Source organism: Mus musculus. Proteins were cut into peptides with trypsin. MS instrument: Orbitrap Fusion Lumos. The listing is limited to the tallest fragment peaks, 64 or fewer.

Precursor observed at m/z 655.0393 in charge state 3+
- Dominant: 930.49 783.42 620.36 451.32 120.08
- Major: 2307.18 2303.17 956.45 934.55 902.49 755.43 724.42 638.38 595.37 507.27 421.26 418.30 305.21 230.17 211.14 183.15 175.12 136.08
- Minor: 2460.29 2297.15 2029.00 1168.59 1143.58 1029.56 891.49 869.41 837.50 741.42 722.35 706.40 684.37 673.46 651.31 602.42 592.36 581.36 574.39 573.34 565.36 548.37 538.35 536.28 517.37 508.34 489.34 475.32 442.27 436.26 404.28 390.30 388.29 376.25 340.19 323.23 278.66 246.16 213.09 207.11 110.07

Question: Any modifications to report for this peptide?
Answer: Yes, this peptide carries a TMTpro tag on the N-terminus and a TMTpro tag on K12.

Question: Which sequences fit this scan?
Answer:
#1 (tmtpro)-SDLYFVPLEGSK(tmtpro): secure, 99%

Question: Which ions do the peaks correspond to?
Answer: 120.08 (immonium F), 136.08 (immonium Y), 183.15 (PL-CO internal), 211.14 (PL internal), 305.21 (cleaved tag), 340.19 (PLE internal), 451.32 (y1), 507.27 (b2), 538.35 (y2), 592.36 (a3), 595.37 (y3), 620.36 (b3), 706.40 (y4-H2O), 724.42 (y4), 755.43 (a4), 783.42 (b4), 837.50 (y5), 902.49 (a5), 930.49 (b5), 934.55 (y6), 1029.56 (b6)
Probable co-eluting peptide: (tmtpro)-LYGPSSVSFADDFVR [z=3] - 175.12 (y1), 421.26 (y3), 536.28 (y4), 581.36 (b2), 638.38 (b3), 651.31 (y5), 722.35 (y6), 869.41 (y7), 956.45 (y8)